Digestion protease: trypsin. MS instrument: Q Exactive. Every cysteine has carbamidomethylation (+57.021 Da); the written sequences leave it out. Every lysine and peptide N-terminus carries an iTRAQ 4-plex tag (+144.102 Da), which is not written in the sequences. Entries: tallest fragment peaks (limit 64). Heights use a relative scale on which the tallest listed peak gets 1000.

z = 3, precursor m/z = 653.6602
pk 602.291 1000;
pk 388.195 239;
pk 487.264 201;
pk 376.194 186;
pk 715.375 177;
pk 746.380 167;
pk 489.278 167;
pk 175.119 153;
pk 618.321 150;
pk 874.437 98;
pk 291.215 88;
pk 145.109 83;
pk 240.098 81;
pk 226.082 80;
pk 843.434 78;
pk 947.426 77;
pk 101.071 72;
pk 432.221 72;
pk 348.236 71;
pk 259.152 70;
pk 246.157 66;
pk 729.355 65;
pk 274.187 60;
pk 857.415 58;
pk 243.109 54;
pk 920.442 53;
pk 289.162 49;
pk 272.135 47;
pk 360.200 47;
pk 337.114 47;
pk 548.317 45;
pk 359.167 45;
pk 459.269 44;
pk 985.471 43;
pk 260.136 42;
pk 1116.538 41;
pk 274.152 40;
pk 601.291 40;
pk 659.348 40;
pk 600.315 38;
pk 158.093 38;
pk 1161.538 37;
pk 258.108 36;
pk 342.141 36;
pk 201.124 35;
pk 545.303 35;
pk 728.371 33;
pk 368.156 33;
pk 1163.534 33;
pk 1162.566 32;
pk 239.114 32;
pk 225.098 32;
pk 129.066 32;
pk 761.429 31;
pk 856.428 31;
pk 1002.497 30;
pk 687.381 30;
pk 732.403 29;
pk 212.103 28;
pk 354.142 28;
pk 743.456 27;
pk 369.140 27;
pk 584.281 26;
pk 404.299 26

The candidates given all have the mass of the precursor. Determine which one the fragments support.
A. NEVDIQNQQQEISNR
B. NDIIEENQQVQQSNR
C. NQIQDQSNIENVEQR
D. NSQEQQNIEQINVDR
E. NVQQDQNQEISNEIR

NEVDIQNQQQEISNR, listed as A. The number of matched b and y ions is 15 for A, 5 for B, 3 for C, 2 for D and 5 for E.

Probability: 99%
Fragment matches: 175.119 (y1 +R), 289.162 (y2 +N), 376.194 (y3 +S), 489.278 (y4 +I), 618.321 (y5 +E), 746.380 (y6 +Q), 874.437 (y7 +Q), 1002.497 (y8 +Q), 1116.538 (y9 +N), 259.152 (b1 +N), 388.195 (b2 +E), 487.264 (b3 +V), 602.291 (b4 +D), 715.375 (b5 +I), 843.434 (b6 +Q), 158.093 (y1-NH3), 272.135 (y2-NH3), 359.167 (y3-NH3), 600.315 (y5-H2O), 601.291 (y5-NH3), 728.371 (y6-H2O), 729.355 (y6-NH3), 856.428 (y7-H2O), 857.415 (y7-NH3), 985.471 (y8-NH3), 584.281 (b4-H2O), 360.200 (a2), 459.269 (a3), 687.381 (a5), 201.124 (int(IS)), 240.098 (int(QE-H2O)), 243.109 (int(QN)), 258.108 (int(QE)), 101.071 (imm Q), 145.109 (intact tag)